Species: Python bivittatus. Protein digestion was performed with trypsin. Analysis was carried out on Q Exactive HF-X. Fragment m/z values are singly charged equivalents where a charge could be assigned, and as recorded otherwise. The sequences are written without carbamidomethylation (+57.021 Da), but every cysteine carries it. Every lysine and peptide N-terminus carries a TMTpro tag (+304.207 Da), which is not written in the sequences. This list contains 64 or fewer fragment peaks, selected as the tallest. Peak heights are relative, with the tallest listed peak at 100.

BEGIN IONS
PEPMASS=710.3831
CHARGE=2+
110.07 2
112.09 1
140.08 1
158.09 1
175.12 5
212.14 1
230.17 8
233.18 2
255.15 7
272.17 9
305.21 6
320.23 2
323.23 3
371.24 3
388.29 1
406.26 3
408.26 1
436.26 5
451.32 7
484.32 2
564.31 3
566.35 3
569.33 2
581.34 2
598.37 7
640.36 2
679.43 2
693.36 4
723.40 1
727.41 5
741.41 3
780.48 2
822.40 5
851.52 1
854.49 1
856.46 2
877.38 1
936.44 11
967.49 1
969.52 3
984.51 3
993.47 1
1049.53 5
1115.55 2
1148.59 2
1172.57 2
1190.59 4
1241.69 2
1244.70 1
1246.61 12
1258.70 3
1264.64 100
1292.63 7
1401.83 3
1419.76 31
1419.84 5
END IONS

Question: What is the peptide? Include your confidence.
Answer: MQEENIVPR (prob. 0.99)

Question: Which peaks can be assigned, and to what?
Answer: 112.09 is imm(R-NH3), 158.09 is y1-NH3, 175.12 is y1, 255.15 is y2-NH3, 272.17 is y2, 305.21 is intact tag, 371.24 is y3, 408.26 is a1, 436.26 is b1, 484.32 is y4, 564.31 is b2, 581.34 is y5-NH3, 598.37 is y5, 693.36 is b3, 727.41 is y6, 822.40 is b4, 856.46 is y7, 936.44 is b5, 967.49 is y8-NH3, 984.51 is y8, 1049.53 is b6, 1148.59 is b7, 1419.76 is precursor

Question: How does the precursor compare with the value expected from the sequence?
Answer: The deviation from the calculated m/z of 710.3829 is +0.3 ppm.

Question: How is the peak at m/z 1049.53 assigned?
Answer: The signal at m/z 1049.53 corresponds to b6, namely the first 6 residues (MQEENI), charge 1+.

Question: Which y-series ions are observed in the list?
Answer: y1, y2, y3, y4, y5, y6, y7 and y8.

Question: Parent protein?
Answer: Leucine-rich PPR motif-containing protein, mitochondrial (LRPPRC, A0A9F2NB06), residues 963 to 971.